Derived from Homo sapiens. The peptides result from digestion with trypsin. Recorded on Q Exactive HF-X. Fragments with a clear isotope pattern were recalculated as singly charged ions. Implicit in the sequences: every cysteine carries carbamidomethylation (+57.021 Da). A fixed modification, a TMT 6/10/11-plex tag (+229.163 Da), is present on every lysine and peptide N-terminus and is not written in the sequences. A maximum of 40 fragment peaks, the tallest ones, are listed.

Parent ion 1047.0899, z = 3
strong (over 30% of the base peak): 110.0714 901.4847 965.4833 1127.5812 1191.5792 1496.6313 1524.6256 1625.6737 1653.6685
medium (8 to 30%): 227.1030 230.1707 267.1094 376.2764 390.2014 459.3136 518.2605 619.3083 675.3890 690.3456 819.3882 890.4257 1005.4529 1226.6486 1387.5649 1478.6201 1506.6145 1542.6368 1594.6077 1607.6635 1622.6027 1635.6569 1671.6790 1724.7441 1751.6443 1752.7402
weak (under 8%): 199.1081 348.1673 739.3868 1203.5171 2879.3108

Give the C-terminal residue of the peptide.
Lysine, K.

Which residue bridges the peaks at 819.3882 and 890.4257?
The residue matching the gap of 71.0375 is alanine (A), residue mass 71.0371.

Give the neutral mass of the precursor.
It is 3138.248 Da, since (m/z − 1.00728) × 3 gives that value.

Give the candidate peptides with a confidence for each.
CQTAEADS(+79.97)ES(+79.97)DHEVPEPESEM(+15.99)K
Confidence in the match: secure, 99%
Other possibilities: none

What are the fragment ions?
imm(H) 110.0714; whole tag 230.1707; y1 376.2764; b1 390.2014; y2-CH4SO 459.3136; b2 518.2605; b3 619.3083; y4-CH4SO 675.3890; b4 690.3456; y4 739.3868; b5 819.3882; b6 890.4257; y6-CH4SO 901.4847; y6 965.4833; b7 1005.4529; y8-CH4SO 1127.5812; y8 1191.5792; b9-H3PO4 1203.5171; y9-CH4SO 1226.6486; b12-H3PO4 1622.6027; b13-H3PO4 1751.6443

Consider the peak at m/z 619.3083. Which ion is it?
The signal at m/z 619.3083 corresponds to b3, namely the first 3 residues (CQT), charge 1+.